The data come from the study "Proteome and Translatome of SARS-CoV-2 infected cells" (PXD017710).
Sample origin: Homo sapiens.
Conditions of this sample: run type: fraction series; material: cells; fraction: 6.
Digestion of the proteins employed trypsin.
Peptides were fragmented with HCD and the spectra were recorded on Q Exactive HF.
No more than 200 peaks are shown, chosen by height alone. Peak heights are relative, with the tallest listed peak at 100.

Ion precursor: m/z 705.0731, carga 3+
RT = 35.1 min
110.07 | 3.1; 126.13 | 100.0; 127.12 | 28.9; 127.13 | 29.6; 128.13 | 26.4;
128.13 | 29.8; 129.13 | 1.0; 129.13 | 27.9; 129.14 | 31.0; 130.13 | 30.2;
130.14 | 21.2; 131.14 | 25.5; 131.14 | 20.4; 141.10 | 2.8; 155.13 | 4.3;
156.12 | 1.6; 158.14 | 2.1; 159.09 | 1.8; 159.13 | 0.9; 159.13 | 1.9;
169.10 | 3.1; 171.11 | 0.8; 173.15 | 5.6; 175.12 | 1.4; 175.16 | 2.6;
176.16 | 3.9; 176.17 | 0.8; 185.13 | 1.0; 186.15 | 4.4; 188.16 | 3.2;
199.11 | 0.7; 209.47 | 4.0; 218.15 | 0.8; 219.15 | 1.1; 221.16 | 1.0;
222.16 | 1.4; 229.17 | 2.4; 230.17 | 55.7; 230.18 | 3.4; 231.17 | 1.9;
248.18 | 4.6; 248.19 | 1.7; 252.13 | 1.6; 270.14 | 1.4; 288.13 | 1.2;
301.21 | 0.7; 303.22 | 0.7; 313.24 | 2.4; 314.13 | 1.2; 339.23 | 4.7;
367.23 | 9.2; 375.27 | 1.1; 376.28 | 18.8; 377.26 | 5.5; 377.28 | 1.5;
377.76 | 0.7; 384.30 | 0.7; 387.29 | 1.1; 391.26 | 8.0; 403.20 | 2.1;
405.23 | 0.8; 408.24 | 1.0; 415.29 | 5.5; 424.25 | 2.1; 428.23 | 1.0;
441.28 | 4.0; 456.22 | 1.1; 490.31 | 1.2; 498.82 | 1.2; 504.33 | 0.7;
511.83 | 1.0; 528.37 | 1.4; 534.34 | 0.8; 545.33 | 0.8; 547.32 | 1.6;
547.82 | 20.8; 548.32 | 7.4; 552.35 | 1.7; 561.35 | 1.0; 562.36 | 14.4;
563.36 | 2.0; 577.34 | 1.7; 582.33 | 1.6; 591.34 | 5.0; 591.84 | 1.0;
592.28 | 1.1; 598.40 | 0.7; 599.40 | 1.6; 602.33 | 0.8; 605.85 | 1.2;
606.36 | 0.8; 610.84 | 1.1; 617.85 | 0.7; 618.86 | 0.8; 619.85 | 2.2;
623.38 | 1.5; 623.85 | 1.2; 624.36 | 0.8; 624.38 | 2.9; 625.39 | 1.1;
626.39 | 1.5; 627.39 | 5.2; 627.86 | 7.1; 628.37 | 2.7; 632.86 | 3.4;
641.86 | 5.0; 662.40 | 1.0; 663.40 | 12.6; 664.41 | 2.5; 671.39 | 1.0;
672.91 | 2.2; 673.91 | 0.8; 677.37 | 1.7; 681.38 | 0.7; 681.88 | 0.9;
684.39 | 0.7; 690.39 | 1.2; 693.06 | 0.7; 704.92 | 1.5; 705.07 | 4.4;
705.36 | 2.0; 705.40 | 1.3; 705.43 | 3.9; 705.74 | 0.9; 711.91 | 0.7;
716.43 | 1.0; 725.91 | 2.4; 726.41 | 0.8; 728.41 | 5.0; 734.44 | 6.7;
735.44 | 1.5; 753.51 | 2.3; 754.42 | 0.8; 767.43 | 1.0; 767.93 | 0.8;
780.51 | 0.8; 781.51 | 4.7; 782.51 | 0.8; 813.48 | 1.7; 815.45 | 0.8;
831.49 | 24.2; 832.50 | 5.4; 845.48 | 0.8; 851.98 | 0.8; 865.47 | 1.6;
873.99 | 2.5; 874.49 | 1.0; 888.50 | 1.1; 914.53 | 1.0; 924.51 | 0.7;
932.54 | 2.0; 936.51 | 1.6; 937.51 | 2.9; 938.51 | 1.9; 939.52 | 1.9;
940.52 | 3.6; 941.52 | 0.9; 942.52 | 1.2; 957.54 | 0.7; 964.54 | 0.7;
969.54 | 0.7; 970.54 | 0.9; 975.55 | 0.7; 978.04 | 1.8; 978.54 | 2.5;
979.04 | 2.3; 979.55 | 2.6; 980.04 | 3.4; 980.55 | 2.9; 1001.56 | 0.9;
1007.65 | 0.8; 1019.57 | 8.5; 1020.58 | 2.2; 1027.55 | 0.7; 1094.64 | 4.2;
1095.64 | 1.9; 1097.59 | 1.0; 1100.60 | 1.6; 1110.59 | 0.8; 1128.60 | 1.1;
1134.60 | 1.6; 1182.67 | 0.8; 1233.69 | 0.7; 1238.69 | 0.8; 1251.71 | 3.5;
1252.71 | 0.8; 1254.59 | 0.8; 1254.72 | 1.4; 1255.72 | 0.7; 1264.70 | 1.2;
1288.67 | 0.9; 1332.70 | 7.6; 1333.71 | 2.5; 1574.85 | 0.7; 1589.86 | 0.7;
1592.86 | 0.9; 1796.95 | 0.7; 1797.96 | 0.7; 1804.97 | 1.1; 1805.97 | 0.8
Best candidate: (tmt)-HGK(tmt)PTDSTPATWK(tmt)
Certainty: 0.99
Modified residues: a TMT 6/10/11-plex tag on the N-terminus, a TMT 6/10/11-plex tag on K3 and a TMT 6/10/11-plex tag on K13
Chemical formula: C87[13C]12H156N21[15N]3O26
Precursor mass error: +1.8 ppm
Matched intensity: 77%
Cleavages seen: 11 of 12
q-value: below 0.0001
Protein match: H/ACA ribonucleoprotein complex subunit DKC1 (DKC1, O60832)
Position in protein: 401-413
Residues the ladder does not order: P4-T5
Fragment annotation: 110.07 = imm H, 126.13 = reporter ion, 127.12 = reporter ion, 127.13 = reporter ion, 128.13 = reporter ion, 128.13 = reporter ion, 129.13 = reporter ion, 129.13 = reporter ion, 129.14 = reporter ion, 130.13 = reporter ion, 130.14 = reporter ion, 131.14 = reporter ion, 131.14 = reporter ion, 141.10 = PA-CO internal, 159.09 = imm W, 169.10 = PA internal, 171.11 = PT-CO internal, 199.11 = PT internal, 230.17 = cleaved tag, 231.17 = cleaved tag isotope, 252.13 = TPA-H2O internal, 270.14 = TPA internal, 288.13 = TW internal, 314.13 = PTD internal, 339.23 = a1, 367.23 = b1, 376.28 = y1, 377.28 = y1 isotope, 387.29 = GK(tmt)-CO internal, 391.26 = b3 2+, 415.29 = GK(tmt) internal, 424.25 = b2, 456.22 = PATW internal, 490.31 = b5 2+, 545.33 = y2-NH3, 547.82 = b6 2+, 548.32 = b6 2+ isotope, 562.36 = y2, 563.36 = y2 isotope, 582.33 = b7-H2O 2+, 591.34 = b7 2+, 591.84 = b7 2+ isotope, 632.86 = b8-H2O 2+, 641.86 = b8 2+, 663.40 = y3, 664.41 = y3 isotope, 671.39 = K(tmt)PTD internal, 681.38 = b9-H2O 2+, 681.88 = b9-H2O 2+ isotope, 690.39 = b9 2+, 705.07 = precursor 3+, 705.40 = precursor 3+ isotope, 705.74 = precursor 3+ 2nd isotope, 716.43 = y4-H2O, 725.91 = b10 2+, 726.41 = b10 2+ isotope, 734.44 = y4, 735.44 = y4 isotope, 753.51 = a3, 767.43 = b11-H2O 2+, 767.93 = b11-H2O 2+ isotope, 781.51 = b3, 782.51 = b3 isotope, 813.48 = y5-H2O, 831.49 = y5, 832.50 = y5 isotope, 845.48 = y11 2+, 865.47 = y12-NH3 2+, 873.99 = y12 2+, 874.49 = y12 2+ isotope, 914.53 = y6-H2O, 932.54 = y6, 1001.56 = y7-H2O, 1019.57 = y7, 1020.58 = y7 isotope, 1094.64 = b6, 1095.64 = b6 isotope, 1134.60 = y8, 1264.70 = b8-H2O, 1332.70 = y10, 1333.71 = y10 isotope